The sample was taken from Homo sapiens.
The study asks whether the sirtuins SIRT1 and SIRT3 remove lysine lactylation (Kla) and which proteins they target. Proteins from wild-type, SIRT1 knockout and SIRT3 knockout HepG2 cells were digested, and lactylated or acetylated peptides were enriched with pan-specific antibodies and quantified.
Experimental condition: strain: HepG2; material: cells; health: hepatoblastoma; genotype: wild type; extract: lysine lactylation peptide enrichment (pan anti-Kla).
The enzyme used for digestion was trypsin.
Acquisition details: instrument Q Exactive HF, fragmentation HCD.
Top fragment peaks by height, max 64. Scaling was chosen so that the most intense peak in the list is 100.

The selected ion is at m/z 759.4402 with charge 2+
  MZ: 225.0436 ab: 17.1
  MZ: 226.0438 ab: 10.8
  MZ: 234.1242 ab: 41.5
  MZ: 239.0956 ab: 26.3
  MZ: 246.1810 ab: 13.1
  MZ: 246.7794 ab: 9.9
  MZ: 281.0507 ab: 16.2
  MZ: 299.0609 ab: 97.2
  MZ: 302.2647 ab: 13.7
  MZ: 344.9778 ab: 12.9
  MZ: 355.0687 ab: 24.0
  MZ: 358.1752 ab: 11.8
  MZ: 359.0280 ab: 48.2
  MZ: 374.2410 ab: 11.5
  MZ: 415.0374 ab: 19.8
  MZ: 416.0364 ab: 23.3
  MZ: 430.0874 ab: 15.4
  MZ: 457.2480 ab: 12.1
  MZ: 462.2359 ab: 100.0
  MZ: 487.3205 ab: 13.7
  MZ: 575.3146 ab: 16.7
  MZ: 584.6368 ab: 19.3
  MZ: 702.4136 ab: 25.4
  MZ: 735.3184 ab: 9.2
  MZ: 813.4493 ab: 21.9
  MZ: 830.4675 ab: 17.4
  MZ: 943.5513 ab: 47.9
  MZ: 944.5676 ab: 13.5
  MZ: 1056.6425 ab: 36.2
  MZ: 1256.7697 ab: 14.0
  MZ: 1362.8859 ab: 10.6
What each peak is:
234.12,a2
246.18,y2
374.24,y3
462.24,b3
487.32,y4
575.31,b4
702.41,y6
813.45,y7-NH3
830.47,y7
943.55,y8
1056.64,y9
1256.77,y10
Best hit: NFK[+72.0211]LLQSQLQVK
Chance of being right: 0.90
Mods: lactylation on K3; Mass error: +3.0 ppm; Bond coverage: 8 of 11; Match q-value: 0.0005; Protein match: Splicing factor 45 (RBM17, Q96I25); Location: 22-33; Taxon: Homo sapiens; Measured neutral mass: 1516.866 Da; Order not shown by the fragments: N1-F2, S7-Q8, V11-K12